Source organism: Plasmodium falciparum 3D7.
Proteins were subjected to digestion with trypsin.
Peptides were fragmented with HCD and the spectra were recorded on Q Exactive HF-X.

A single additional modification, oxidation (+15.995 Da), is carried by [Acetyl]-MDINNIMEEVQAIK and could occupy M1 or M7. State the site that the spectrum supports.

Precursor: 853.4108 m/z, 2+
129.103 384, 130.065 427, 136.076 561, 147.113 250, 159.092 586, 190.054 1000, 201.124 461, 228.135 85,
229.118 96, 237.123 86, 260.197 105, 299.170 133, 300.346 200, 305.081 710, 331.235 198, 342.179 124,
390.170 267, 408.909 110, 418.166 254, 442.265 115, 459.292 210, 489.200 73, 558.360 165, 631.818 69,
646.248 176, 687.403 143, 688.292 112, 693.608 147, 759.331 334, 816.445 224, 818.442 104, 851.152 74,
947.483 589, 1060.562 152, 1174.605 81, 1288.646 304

Modification site M1, peptide [Acetyl]-M[Oxidation]DINNIMEEVQAIK. The site that agrees with b(1) at 190.054, b(2) at 305.081 and y(8) at 947.483 is M1 and not M7.

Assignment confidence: 99%
Assignments: y(1)-18 (129.103); y(1) (147.113); b(1) (190.054); internal-DI-28 (201.124); internal-IN (228.135); internal-DI (229.118); y(2) (260.197); internal-VQA (299.170); b(2) (305.081); y(3) (331.235); internal-INN (342.179); a(3) (390.170); b(3) (418.166); y(4)-17 (442.265); y(4) (459.292); internal-MEEV (489.200); y(5) (558.360); b(5) (646.248); y(6) (687.403); b(6) (759.331); y(7) (816.445); y(8) (947.483); y(9) (1060.562); y(10) (1174.605); y(11) (1288.646)